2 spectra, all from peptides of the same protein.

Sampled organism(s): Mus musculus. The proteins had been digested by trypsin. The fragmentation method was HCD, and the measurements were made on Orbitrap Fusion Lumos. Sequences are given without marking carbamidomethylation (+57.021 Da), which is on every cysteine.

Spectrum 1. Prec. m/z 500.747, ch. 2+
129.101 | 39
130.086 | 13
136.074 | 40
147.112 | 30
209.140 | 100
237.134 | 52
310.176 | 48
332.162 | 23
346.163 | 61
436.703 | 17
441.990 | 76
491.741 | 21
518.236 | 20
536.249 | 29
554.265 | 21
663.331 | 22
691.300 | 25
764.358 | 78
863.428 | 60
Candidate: HVDTTHYK
Estimated confidence: very high
Peak annotations: y1-H2O at 129.101 | y1-NH3 at 130.086 | imm. Y at 136.074 | y1 at 147.112 | a2 at 209.140 | b2 at 237.134 | y2 at 310.176 | b6++ at 346.163 | precursor-H2O++ at 491.741 | b5-H2O at 536.249 | b5 at 554.265 | y6 at 764.358 | y7 at 863.428

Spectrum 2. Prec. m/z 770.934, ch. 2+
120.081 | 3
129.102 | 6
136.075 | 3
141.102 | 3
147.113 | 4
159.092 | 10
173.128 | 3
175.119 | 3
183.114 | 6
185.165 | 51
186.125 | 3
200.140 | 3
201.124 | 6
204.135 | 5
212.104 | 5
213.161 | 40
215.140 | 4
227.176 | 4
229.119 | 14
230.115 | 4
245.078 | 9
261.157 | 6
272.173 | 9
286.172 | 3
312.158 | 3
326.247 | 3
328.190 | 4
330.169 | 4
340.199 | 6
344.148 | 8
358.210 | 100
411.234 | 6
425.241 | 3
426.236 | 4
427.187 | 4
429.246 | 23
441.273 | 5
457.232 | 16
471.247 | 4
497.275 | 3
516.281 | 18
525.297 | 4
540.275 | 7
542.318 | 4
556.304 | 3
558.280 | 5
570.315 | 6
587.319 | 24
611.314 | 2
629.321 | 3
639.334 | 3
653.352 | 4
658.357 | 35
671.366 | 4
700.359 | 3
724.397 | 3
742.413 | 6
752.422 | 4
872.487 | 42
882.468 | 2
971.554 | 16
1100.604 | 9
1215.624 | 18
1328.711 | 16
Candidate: LVLDEVTLAASAPGGK
Estimated confidence: very high
Peak annotations: y1-H2O at 129.102 | y1 at 147.113 | internal-VT-CO at 173.128 | internal-VT-H2O at 183.114 | a2 at 185.165 | y2-H2O at 186.125 | internal-VT at 201.124 | y2 at 204.135 | internal-PGG at 212.104 | b2 at 213.161 | internal-TL at 215.140 | internal-LD at 229.119 | internal-AAS at 230.115 | internal-DE at 245.078 | y3 at 261.157 | internal-EVT-H2O at 312.158 | b3 at 326.247 | internal-VLD at 328.190 | internal-EVT at 330.169 | y4-H2O at 340.199 | internal-DEV at 344.148 | y4 at 358.210 | y5 at 429.246 | b4 at 441.273 | internal-VLDE at 457.232 | y6 at 516.281 | a5 at 542.318 | b5 at 570.315 | y7 at 587.319 | y8 at 658.357 | b7-H2O at 752.422 | y10 at 872.487 | y11 at 971.554 | y12 at 1100.604 | y13 at 1215.624 | y14 at 1328.711

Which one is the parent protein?
Aldehyde oxidase 1 (Aox1, O54754).

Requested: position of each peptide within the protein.
LVLDEVTLAASAPGGK (495-510), HVDTTHYK (953-960).

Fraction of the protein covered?
Together they cover 24 out of 1333 residues (2%).